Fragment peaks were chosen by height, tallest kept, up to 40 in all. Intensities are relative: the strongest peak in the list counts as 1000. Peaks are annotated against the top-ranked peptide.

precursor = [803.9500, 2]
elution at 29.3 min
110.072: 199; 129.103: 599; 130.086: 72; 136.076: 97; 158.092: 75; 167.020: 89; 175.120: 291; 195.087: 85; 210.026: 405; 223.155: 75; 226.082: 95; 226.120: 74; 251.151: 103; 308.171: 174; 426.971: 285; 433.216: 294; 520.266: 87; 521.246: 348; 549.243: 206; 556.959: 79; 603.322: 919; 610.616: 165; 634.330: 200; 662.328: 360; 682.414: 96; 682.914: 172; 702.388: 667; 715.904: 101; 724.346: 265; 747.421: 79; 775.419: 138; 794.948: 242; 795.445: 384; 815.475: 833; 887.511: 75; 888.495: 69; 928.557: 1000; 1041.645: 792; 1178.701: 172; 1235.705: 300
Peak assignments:
175.120: y1
433.216: y5
603.322: y7
702.388: y8
815.475: y9
928.557: y10
1041.645: y11
1178.701: y12
682.414: y14(2+)
158.092: y1-NH3
226.082: b2-H2O
549.243: b5-NH3
662.328: b6-NH3
775.419: b7-NH3
887.511: b8-H2O
888.495: b8-NH3
794.948: precursor-H2O(2+)
795.445: precursor-NH3(2+)
195.087: internal-GH
223.155: internal-HL-CO
251.151: internal-HL
308.171: internal-GHL
110.072: imm(H)
Peptide call: QDKGHLLLVGIGGSGR - strong
Modified residues: none
Elemental formula: C69H119N23O21
Theoretical neutral mass: 1605.8951 Da
Precursor mass error: -6.0 ppm
Explained intensity: 68%
Taxon: Homo sapiens
Precursor neutral mass: 1605.885 Da

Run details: The sample analysed here came from Homo sapiens. Conditions of this sample: material: ejaculated spermatozoa. Digestion of the proteins employed trypsin. Dissociation method: HCD.